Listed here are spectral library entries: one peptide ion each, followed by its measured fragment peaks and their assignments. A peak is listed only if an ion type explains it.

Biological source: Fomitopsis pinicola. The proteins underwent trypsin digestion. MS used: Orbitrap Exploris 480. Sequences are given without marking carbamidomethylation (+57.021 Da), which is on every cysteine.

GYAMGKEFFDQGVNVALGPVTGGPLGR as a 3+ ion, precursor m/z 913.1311
120.081(1135) [imm(F)] 136.076(886) [imm(Y)] 169.133(792) [int PV-28] 175.119(484) [y1] 186.124(1367) [int GK] 193.097(1046) [a2]
197.129(634) [int PV] 214.119(1193) [int VN] 221.092(1339) [b2] 264.134(322) [a3] 285.155(634) [int QGV] 292.129(2186) [b3]
427.247(969) [y9^2] 499.295(414) [y5] 556.320(1637) [y6] 657.370(2003) [y7] 666.290(607) [b12^2] 737.331(538) [b7]
756.431(530) [y8] 822.381(894) [b15^2] 853.489(5620) [y9] 910.512(10000) [y10] 1023.595(3428) [y11] 1031.468(564) [b9]
1094.632(4229) [y12] 1146.503(726) [b10] 1274.547(634) [b11] 1307.736(1245) [y14] 1331.569(653) [b12] 1430.623(487) [b13]
1431.629(582) [b13 13C]
Certainty: firm, 99%

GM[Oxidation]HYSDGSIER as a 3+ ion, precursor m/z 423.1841
136.076(6575) [imm(Y)] 141.067(1778) [b2-64] 175.119(10000) [y1] 244.092(1457) [b4-18^2] 286.152(2676) [y2-18] 304.161(9456) [y2]
417.246(6071) [y3] 504.278(3195) [y4] 561.299(3415) [y5]
Certainty: firm, 99%